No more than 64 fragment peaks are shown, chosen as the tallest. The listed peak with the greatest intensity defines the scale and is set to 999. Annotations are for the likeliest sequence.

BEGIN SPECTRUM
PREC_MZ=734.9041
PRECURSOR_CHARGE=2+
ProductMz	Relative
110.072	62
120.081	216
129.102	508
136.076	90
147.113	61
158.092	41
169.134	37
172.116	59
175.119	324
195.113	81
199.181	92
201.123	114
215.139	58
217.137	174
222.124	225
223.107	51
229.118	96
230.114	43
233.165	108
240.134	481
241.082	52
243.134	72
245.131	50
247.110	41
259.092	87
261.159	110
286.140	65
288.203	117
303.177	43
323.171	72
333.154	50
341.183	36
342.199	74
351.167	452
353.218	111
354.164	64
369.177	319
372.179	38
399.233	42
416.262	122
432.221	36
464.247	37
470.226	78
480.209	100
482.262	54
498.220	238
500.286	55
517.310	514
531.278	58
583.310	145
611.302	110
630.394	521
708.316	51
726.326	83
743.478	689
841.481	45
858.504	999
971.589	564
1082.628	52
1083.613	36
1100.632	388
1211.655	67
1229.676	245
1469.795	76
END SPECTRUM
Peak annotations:
- y1, 175.119
- y2, 288.203
- y3, 416.262
- y4, 517.310
- y5, 630.394
- y6, 743.478
- y7, 858.504
- y8, 971.589
- y9, 1100.632
- y10, 1229.676
- b2, 240.134
- b3, 369.177
- b4, 498.220
- b5, 611.302
- b6, 726.326
- y1-NH3, 158.092
- y3-NH3, 399.233
- y4-NH3, 500.286
- y7-NH3, 841.481
- y9-H2O, 1082.628
- y9-NH3, 1083.613
- y10-H2O, 1211.655
- b2-H2O, 222.124
- b2-NH3, 223.107
- b3-H2O, 351.167
- b4-H2O, 480.209
- b6-H2O, 708.316
- a3, 341.183
- a4, 470.226
- a5, 583.310
- int LD-CO, 201.123
- int LT, 215.139
- int LD, 229.118
- int TQ, 230.114
- int EE-H2O, 241.082
- int EL, 243.134
- int EE, 259.092
- int EEL-H2O, 354.164
- int EEL, 372.179
Sequence: (pyro)-QKEELDLLTQLR [confident, 99%]
Formula: C64H109N17O22; Calculated mass: 1467.7933 Da; Bond coverage: 10 of 11; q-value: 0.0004; Order not fixed by the main ion series: Q1-K2

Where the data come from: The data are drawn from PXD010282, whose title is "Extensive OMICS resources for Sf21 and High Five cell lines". Species listed for the study: Spodoptera frugiperda and Trichoplusia ni. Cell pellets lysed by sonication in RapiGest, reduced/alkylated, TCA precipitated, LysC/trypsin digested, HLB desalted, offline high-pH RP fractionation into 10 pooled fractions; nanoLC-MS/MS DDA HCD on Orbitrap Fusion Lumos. Digestion: trypsin. The software merged each recognised isotope cluster into one peak at charge 1.